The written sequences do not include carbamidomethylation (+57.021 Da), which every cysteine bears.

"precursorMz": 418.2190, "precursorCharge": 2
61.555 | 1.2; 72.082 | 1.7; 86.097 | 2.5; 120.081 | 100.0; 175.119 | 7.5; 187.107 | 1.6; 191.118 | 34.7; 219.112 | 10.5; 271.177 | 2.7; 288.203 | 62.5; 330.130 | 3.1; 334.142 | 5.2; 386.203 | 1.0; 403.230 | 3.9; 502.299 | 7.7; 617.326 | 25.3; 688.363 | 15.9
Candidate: FADVDIR (confident)
Modifications: none
Monoisotopic mass: 834.4236 Da
Backbone bonds with an ion: 6 of 6
From protein: 40S ribosomal protein S16 (BJF96_g1881, A0A2J8CCU4)
Organism: Verticillium dahliae
Neutral mass: 834.423 Da
Order not shown by the fragments: none
Fragment matches:
175.119  y1 +R
288.203  y2 +I
403.230  y3 +D
502.299  y4 +V
617.326  y5 +D
688.363  y6 +A
219.112  b2 +FA
334.142  b3 +D
271.177  y2-NH3
386.203  y3-NH3
191.118  a2
330.130  internal DVD
72.082  Imm-V
86.097  Imm-L/I
120.081  Imm-F

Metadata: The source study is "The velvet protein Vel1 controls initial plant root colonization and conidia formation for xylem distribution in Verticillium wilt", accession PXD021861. This sample is of Verticillium dahliae JR2 origin. Recorded for this sample: strain: JR2; material: mycelium; medium: potato dextrose medium; time: 72 h growth; extract: GFP-Trap affinity pull-down. Enzyme used for proteolysis: trypsin. The peptides were measured on Q Exactive HF. Note that fragments of known charge are reported as if singly charged.